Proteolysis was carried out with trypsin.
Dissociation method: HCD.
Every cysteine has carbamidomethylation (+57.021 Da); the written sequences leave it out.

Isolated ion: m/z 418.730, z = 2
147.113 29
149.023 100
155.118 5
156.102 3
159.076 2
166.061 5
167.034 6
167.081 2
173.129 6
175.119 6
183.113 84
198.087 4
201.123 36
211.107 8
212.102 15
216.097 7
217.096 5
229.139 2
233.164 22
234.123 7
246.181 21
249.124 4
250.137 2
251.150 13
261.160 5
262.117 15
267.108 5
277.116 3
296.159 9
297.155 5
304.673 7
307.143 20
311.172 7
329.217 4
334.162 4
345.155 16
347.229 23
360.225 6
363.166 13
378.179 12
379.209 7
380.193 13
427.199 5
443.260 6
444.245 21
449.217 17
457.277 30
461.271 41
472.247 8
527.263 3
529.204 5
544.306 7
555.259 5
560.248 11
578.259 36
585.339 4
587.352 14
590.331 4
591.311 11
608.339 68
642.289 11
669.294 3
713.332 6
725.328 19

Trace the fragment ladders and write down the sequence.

A precursor at m/z 418.730 with charge 2+ means a neutral mass of 835.445 Da.

The y series goes from the C-terminus, and its starting value is water plus a proton (19.018):
y1 147.113: +128.095 = K
y2 246.181: +99.068 = V
y3 347.229: +101.048 = T
y4 461.271: +114.042 = N
y5 608.339: +147.068 = F
From the final y ion to the full peptide (MH+): 228.11 = tentatively D + L/I, or E + V, order unknown

These singly charged ions give only part of the sequence: <228.11>FNTVK.

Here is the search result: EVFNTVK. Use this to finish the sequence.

Gap 228.11 -> EV (228.111)
Whole peptide: calculated 835.444 Da, measured 835.445.

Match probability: 0.99
Annotated peaks: 147.113 y1, 201.123 a2, 211.107 b2-H2O, 246.181 y2, 296.159 y5-NH3²⁺, 304.673 y5²⁺, 329.217 y3-H2O, 345.155 internal FNT-H2O, 347.229 y3, 363.166 internal FNT, 443.260 y4-H2O, 444.245 y4-NH3, 461.271 y4, 590.331 y5-H2O, 591.311 y5-NH3, 608.339 y5